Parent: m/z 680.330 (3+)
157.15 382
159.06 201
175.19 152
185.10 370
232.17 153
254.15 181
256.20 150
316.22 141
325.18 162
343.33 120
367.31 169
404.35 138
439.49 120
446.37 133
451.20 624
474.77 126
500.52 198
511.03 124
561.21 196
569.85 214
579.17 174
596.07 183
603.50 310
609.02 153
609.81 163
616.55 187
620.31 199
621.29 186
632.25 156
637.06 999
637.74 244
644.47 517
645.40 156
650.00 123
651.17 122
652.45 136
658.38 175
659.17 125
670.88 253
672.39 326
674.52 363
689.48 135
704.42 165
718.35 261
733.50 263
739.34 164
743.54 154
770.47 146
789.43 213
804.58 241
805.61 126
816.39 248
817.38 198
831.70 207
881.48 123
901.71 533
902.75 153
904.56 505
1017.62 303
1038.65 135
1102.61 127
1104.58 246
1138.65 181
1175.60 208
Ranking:
1. HQKVWEEGGSPALNEAMR - high, 90%
Mods: none
Calculated monoisotopic mass: 2037.9691 Da
Explained intensity: 24%
Bonds covered: 7 of 17
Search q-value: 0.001
From protein: Biotin carboxylase (accC, A0A1S1P342)
Taxon: Methylorubrum extorquens
Observed mass: 2037.968 Da
Peak assignments:
ion	m/z
y1-H2O	157.15
Imm-W	159.06
y1	175.19
y6^2+	367.31
b10^2+	569.85
y12^2+	616.55
y5	620.31
parent-H2O^3+	674.52
y6	733.50
y7	804.58
y7 isotope	805.61
y8	901.71
y8 isotope	902.75
y11	1102.61
b10	1138.65

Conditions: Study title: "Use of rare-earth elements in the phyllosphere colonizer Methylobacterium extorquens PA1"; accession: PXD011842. The analysed material came from Methylorubrum extorquens PA1. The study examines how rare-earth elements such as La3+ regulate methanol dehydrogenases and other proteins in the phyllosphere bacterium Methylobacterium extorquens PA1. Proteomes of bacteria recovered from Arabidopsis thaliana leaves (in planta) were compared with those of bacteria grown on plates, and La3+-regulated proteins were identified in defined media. Sample conditions: strain: PA1; material: bacterial cells. The enzyme used for digestion was trypsin. Spectra were recorded on Orbitrap Fusion using HCD fragmentation. Expect fragment mass errors of up to 0.5 m/z.